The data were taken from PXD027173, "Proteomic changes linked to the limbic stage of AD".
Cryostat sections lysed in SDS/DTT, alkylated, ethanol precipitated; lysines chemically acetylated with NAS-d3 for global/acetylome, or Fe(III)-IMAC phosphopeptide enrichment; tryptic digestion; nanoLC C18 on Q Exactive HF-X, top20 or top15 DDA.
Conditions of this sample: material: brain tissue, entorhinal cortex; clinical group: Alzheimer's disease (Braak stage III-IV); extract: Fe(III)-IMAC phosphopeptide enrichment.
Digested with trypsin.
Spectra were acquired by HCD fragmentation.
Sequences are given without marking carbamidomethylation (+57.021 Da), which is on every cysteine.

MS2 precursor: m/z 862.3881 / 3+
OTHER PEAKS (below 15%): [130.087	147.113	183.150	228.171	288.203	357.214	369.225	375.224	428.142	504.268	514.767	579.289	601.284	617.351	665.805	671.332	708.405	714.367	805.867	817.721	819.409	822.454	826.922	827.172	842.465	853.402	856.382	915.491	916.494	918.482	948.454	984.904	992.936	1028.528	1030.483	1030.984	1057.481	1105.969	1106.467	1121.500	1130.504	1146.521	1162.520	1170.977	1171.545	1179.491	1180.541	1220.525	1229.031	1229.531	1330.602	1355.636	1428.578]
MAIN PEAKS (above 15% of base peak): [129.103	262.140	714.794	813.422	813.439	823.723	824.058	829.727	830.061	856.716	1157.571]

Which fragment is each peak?
y1+ +K = 147.113; y2+ +D = 262.140; y3+ +I = 375.224; y4+ +E = 504.268; y5+ +L = 617.351; y7+ +SD = 819.409; y8+ +E = 948.454; y12+ = 1428.578; y12++ = 714.794; y17++ = 992.936; y20++ +EED = 1179.491; y21++ +V = 1229.031; b2+ +KV = 228.171; b3+ +E = 357.214; b5+ +ED = 601.284; b6+ +L = 714.367; b7+ +K = 842.465; b9+ +AD = 1028.528; b9++ = 514.767; b10+ +E = 1157.571; b10++ = 579.289; b12++ +PS = 671.332; b17++ = 984.904; b19++ +LE = 1105.969; y1-H2O+ = 129.103; y1-NH3+ = 130.087; y10-H3PO4+ = 1146.521; y12-H3PO4+ = 1330.602; y12-H3PO4++ = 665.805; y19-NH3++ = 1106.467; y20-H3PO4++ = 1130.504; y20-NH3++ = 1170.977; y21-NH3++ = 1220.525; p-H3PO4+++ = 829.727; p-H2O+++ = 856.382; p-NH3+++ = 856.716; p-H3PO4+++ isotope = 830.061; y21++ isotope = 1229.531

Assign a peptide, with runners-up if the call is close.
KVEEDLKADEPSS[Phospho]EESDLEIDK, 0.95